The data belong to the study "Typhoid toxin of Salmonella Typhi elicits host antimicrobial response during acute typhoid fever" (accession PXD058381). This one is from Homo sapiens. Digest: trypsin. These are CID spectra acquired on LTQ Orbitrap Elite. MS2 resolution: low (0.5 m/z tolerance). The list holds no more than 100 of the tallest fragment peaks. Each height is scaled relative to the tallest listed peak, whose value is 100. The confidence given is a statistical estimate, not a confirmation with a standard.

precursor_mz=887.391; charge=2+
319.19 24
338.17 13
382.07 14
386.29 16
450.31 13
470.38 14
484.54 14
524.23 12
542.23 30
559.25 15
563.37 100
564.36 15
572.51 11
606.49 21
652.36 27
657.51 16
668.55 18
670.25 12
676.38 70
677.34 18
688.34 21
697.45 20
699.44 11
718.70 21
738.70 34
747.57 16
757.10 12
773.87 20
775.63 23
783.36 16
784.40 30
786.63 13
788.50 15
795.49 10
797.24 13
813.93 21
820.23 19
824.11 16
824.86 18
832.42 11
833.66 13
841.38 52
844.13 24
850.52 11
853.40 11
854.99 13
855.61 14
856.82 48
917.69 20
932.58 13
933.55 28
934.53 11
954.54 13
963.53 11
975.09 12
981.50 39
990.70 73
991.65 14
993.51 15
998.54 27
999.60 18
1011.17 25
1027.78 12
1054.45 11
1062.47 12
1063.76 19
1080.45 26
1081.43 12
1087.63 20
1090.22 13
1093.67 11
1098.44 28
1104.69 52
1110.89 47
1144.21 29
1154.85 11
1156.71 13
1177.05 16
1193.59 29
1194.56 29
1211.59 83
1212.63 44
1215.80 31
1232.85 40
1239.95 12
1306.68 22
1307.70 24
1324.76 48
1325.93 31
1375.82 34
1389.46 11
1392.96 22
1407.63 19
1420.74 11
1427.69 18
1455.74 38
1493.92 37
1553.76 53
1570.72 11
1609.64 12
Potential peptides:
1. C[+39.9949]HTC[+57.0215]QNGGTVILMDGK	0.75
Ions assigned: y3 +DGK = 319.19, y4 +M = 450.31, y5 +L = 563.37, y6 +I = 676.38, y7 +V = 775.63, y9 +GT = 933.55, y10 +G = 990.70, y11 +N = 1104.69, y12 +Q = 1232.85, y14 +TC[+57.0215] = 1493.92, y14++ = 747.57, b4 = 542.23, b5 +Q = 670.25, b6 +N = 784.40, b7 +G = 841.38, b10 +GTV = 1098.44, b11 +I = 1211.59, b12 +L = 1324.76, b13 +M = 1455.74, b14 +D = 1570.72, y11-NH3 = 1087.63, b4-H2O = 524.23, b5-H2O = 652.36, b9-H2O = 981.50, b10-H2O = 1080.45, b11-H2O = 1193.59, b11-NH3 = 1194.56, b12-H2O = 1306.68, b12-NH3 = 1307.70, b14-NH3 = 1553.76, y5 isotope = 564.36, y6 isotope = 677.34, y9 isotope = 934.53, y10 isotope = 991.65, b10-H2O isotope = 1081.43, b11 isotope = 1212.63, b12 isotope = 1325.93